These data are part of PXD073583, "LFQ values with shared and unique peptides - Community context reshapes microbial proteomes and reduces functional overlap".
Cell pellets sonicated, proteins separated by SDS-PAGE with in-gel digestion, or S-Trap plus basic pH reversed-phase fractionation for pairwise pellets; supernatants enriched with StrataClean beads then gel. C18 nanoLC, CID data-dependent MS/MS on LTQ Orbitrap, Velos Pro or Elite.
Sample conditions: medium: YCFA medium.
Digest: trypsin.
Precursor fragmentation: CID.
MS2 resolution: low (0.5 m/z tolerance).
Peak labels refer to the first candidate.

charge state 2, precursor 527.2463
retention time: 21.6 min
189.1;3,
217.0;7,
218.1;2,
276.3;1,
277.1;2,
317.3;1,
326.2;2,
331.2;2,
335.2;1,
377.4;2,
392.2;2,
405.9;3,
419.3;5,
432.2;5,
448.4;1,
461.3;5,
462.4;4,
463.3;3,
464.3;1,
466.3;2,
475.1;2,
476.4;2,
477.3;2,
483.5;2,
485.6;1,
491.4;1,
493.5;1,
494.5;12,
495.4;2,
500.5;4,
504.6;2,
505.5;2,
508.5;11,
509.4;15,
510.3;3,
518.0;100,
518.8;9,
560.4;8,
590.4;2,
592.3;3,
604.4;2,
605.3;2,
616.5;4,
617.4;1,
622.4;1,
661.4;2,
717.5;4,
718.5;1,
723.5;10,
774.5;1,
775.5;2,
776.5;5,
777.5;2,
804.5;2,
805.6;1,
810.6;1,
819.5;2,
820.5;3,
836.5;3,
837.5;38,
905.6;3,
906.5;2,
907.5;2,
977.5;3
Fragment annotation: 432.2 [y4] | 560.4 [y5 +Q] | 723.5 [y6 +Y] | 837.5 [y7 +N] | 419.3 [y7 2+] | 494.5 [b4] | 836.5 [b7 +QDV] | 907.5 [b8 +A] | 820.5 [y7-NH3] | 476.4 [b4-H2O] | 604.4 [b5-H2O] | 189.1 [a2] | 466.3 [a4] | 518.0 [parent-H2O 2+] | 495.4 [b4 13C]
Sequence: SENYQDVAK
How sure: 99%
Modifications: none; Elemental formula: C44H68N12O18; Calculated mass: 1052.4775 Da; Precursor mass error: +0.6 ppm; Cleavages seen: 6 of 8; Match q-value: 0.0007; Protein: Uncharacterized protein (SAMN02745229_00885, A0A1M5V600)